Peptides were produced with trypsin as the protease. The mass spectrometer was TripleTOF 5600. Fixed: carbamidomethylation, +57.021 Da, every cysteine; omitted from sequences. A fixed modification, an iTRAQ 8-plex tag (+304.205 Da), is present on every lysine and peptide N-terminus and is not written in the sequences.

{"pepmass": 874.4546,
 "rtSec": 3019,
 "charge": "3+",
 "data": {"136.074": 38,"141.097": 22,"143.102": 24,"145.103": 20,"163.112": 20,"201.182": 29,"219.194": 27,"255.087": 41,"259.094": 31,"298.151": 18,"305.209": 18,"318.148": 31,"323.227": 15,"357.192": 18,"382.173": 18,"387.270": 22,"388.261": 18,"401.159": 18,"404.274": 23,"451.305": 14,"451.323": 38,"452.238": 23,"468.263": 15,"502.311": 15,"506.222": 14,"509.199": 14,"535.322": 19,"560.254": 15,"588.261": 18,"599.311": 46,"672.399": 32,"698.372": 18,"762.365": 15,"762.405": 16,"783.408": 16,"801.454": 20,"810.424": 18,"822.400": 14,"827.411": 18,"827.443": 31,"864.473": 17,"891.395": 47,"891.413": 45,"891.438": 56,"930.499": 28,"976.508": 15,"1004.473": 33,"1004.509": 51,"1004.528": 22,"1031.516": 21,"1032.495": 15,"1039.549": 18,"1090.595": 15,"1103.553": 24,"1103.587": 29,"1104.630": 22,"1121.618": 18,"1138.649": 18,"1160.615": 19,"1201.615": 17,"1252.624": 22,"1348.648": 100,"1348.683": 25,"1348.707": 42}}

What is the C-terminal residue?
R = arginine.

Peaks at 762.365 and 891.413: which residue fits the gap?
The residue matching the gap of 129.048 is glutamate (E), residue mass 129.043.

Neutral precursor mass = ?
By the relation M = (m/z − 1.00728) × 3, M is 2620.342 Da.

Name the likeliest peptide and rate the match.
M(ox)FYEIVVAPGYTEEGLDVLR
Confidence in the match: 0.99

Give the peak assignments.
b5 = 1004.509, b2 = 599.311, b4 = 891.413, immonium Y = 136.074, y6 = 672.399, b6 = 1103.587, y8 = 930.499, y12 = 1348.683, y3 = 387.270, y7 = 801.454, b7-CH4SO = 1138.649, b3 = 762.365, a5 = 976.508